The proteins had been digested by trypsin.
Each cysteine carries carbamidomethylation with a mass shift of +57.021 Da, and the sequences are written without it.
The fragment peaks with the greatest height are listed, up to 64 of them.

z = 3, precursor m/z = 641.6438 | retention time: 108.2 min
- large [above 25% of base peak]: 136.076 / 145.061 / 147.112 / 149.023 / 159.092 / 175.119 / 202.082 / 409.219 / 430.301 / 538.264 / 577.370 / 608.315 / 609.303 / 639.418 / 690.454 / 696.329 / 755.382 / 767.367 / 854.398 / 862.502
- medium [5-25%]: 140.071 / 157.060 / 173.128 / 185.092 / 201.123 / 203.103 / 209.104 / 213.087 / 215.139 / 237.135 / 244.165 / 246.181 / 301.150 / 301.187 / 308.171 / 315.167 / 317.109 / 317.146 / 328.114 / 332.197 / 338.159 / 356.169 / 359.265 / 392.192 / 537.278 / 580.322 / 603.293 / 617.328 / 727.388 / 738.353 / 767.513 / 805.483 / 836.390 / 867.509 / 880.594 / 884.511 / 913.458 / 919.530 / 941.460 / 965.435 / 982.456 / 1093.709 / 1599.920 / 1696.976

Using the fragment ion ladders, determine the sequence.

With m/z 641.6438 and charge 3+, the precursor has a neutral mass of 1921.910 Da.

y ladder, read from the C-terminal end, beginning with water plus a proton (19.018):
y1 175.119: +156.101 = R
y3 409.219: +234.100 = a gap that may be A + Y, or F + S, or H + P (this step gives no order)
y4 538.264: +129.045 = E
y5 609.303: +71.039 = A
y6 696.329: +87.026 = S
y7 767.367: +71.038 = A
y8 854.398: +87.031 = S
y9 982.456: +128.058 = Q
Final y -> MH+: 940.46 = an open gap

b series (read from the N-terminus; start 1.007, a proton):
b2 202.082: +201.075 = a gap that may be N + S (this step gives no order)
b3 301.150: +99.068 = V
b5 537.278: +236.128 = a gap that may be H + V (this step gives no order)
b6 608.315: +71.037 = A
b7 755.382: +147.067 = F
b8 941.460: +186.078 = W

These singly charged ions give only part of the sequence: [201.075]V[236.128]AFWQSASAE[234.100]R.

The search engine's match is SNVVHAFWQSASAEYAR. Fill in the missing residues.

SN accounts for the 201.075 gap (calc. 201.075).
VH accounts for the 236.128 gap (calc. 236.127).
YA accounts for the 234.100 gap (calc. 234.100).
The whole peptide comes to 1921.907 Da, against 1921.910 measured.

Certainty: 0.99
What each peak is: 696.329 = y6, 854.398 = y8, 159.092 = immonium W, 755.382 = b7, 609.303 = y5, 202.082 = b2, 175.119 = y1, 767.367 = y7, 136.076 = immonium Y, 538.264 = y4, 608.315 = b6, 409.219 = y3, 941.460 = b8, 301.150 = b3, 537.278 = b5, 392.192 = y3-NH3, 965.435 = y9-NH3, 209.104 = internal HA, 317.146 = internal SASA, 982.456 = y9, 308.171 = internal VHA, 738.353 = b7-NH3, 580.322 = a6, 836.390 = y8-H2O, 727.388 = a7, 356.169 = internal HAF, 237.135 = internal VH